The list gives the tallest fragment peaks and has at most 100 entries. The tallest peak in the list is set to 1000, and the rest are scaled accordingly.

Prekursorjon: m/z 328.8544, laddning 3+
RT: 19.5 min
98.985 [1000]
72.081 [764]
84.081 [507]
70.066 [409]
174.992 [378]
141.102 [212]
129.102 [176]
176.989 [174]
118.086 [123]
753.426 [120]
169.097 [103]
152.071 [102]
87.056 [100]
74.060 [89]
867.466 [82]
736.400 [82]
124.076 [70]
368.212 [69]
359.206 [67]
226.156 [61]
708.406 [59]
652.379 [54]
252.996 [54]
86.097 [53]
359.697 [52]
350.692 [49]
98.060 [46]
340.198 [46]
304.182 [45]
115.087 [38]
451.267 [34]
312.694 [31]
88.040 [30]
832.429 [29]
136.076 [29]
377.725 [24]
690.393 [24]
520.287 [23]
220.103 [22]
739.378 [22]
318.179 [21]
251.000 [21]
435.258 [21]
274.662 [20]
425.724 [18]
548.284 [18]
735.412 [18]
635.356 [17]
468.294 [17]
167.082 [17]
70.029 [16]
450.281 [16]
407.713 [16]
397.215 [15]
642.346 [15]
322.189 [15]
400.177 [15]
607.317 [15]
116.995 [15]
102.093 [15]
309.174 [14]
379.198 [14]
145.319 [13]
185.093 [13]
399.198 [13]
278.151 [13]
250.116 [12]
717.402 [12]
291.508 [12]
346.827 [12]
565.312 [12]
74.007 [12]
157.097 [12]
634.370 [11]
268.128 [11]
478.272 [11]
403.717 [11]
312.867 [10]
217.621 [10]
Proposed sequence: KPKNPSTNV - firm
Mods: none
Formula: C42H73N13O14
Calculated mass: 983.5400 Da
Bond coverage: 5 of 8
Species: Homo sapiens
Precursor neutral mass: 983.541 Da
Peak assignments: immonium P (70.07), immonium V (72.08), immonium T (74.06), immonium K-17 (84.08), immonium N (87.06), y1 (118.09), b2 (226.16), b5-17^2 (274.66), b6-17^2 (318.18), PKN internal (340.20), b7-18^2 (368.21), b8-17^2 (425.72), b4-18 (450.28), b4-17 (451.27), b4 (468.29), b6-18 (634.37), b6-17 (635.36), b6 (652.38), b7-18 (735.41), b7-17 (736.40), b7 (753.43), b8 (867.47)

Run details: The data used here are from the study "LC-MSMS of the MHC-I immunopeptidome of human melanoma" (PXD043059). Sample source (organism): Homo sapiens. Sample details: extract: MHC class I immunoprecipitated peptides. No protease was used to prepare these peptides. Instrument | orbitrap.